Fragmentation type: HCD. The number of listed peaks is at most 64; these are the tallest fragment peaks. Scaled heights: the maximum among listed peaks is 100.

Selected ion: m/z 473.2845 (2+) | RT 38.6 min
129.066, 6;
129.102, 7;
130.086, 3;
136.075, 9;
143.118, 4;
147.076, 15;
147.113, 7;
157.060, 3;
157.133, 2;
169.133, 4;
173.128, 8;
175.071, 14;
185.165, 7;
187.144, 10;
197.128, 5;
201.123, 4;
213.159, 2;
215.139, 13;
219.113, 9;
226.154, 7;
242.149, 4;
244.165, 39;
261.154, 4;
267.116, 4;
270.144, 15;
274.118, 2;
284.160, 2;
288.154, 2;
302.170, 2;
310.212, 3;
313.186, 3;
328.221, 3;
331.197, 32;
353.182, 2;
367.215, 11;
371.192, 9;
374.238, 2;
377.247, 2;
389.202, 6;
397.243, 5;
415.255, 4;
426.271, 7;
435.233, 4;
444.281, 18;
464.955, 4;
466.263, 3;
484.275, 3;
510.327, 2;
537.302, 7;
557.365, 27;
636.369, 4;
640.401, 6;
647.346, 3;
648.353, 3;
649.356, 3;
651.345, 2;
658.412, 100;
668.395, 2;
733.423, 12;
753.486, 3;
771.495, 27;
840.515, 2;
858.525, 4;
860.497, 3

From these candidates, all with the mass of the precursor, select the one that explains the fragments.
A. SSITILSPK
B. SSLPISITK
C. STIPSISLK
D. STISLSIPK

A; SSITILSPK. Compare the matched b and y ions: 11 for A, 6 for B, 3 for C and 7 for D.

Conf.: almost certain, 99%
Fragment ions: {"658.412": "y6", "244.165": "y2", "331.197": "y3", "557.365": "y5", "771.495": "y7", "444.281": "y4", "147.076": "a2", "270.144": "b3-H2O", "175.071": "b2", "215.139": "int. IT", "187.144": "int. IT-CO", "371.192": "b4-H2O", "173.128": "int. SI-CO", "147.113": "y1", "129.102": "y1-H2O", "426.271": "y4-H2O", "226.154": "y2-H2O", "640.401": "y6-H2O", "389.202": "b4", "197.128": "int. IT-H2O", "201.123": "int. SI", "858.525": "y8", "415.255": "int. SITI", "130.086": "y1-NH3", "328.221": "int. ITI", "310.212": "int. ITI-H2O", "484.275": "b5-H2O", "157.060": "b2-H2O", "313.186": "y3-H2O", "753.486": "y7-H2O", "284.160": "int. SIT-H2O", "302.170": "int. SIT", "840.515": "y8-H2O", "377.247": "y7-H2O^2", "288.154": "b3"}